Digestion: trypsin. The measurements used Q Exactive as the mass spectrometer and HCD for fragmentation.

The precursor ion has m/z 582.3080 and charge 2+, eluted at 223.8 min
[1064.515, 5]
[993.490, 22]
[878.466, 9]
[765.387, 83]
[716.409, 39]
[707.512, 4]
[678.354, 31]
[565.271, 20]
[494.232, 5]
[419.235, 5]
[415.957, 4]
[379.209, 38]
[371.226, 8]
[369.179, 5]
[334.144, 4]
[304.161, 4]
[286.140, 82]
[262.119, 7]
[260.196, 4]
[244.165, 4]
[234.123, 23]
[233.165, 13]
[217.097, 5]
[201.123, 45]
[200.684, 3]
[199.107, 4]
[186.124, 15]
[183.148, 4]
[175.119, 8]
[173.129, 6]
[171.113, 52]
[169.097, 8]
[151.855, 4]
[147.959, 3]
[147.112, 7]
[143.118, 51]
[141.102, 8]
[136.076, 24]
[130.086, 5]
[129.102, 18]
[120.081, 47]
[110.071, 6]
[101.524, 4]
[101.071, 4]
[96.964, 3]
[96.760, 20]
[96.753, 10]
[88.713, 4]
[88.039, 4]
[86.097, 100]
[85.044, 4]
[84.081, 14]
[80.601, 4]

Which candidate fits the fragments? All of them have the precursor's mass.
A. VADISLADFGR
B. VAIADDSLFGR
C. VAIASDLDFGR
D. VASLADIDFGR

Choose A, VADISLADFGR.

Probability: 99%
Peak identities:
y1 175.119
y3 379.209
y4 494.232
y5 565.271
y6 678.354
y7 765.387
y8 878.466
y9 993.490
b2 171.113
b3 286.140
a2 143.118
internal-IS-CO 173.129
internal-IS 201.123
immonium L/I 86.097
immonium D 88.039
immonium F 120.081